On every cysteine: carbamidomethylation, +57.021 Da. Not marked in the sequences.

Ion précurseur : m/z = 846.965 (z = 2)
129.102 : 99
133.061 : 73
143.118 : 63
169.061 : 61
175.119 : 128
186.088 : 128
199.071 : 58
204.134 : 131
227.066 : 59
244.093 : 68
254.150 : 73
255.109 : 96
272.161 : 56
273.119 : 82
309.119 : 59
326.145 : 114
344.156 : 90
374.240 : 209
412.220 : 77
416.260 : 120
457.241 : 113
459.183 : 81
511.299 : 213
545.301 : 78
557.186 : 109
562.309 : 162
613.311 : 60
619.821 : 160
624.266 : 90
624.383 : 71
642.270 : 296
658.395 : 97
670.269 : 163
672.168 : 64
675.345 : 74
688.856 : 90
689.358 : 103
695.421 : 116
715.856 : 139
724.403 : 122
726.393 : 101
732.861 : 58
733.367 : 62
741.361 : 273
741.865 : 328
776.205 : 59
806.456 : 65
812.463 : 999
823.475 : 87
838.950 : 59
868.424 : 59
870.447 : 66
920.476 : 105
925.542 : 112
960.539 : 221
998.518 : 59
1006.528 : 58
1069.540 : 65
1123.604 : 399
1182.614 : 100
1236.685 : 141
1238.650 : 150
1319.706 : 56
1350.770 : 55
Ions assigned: y2 +GK at 204.134; y4 +GI at 374.240; y5 +H at 511.299; y6 +I at 624.383; y7 +A at 695.421; y8 +Q at 823.475; y9 +H at 960.539; y10 +Y at 1123.604; y10^2 at 562.309; y11 +I at 1236.685; b2 +GQ at 186.088; b3 +S at 273.119; b4 +A at 344.156; b5 +L at 457.241; b8 +IYH at 870.447; b10 +QA at 1069.540; b13^2 +IHG at 688.856; y1-H2O at 129.102; y8-NH3 at 806.456; b2-NH3 at 169.061; b3-H2O at 255.109; b4-H2O at 326.145; internal SAL-H2O at 254.150; internal SAL at 272.161; b13^2 iso1 at 689.358
Peptide: GQSALIYHQAIHGIGK
Estimated confidence: secure, 99%
Chemical formula: C76H121N23O21 | Calculated mass: 1691.9107 Da | Share of listed intensity explained: 38% | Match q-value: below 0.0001 | Species: Homo sapiens | Order taken from the database: G1-Q2, G15-K16

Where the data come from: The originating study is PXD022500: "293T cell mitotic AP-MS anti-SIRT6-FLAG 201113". Sampled organism(s): Homo sapiens. The sample: strain: HEK293T; material: cells; treatment: paclitaxel (mitotic arrest); time: mitosis; medium: DMEM with 10% fetal bovine serum; extract: anti-FLAG immunoprecipitation, in-gel digest. Digest: trypsin. Measured on Q Exactive HF (HCD).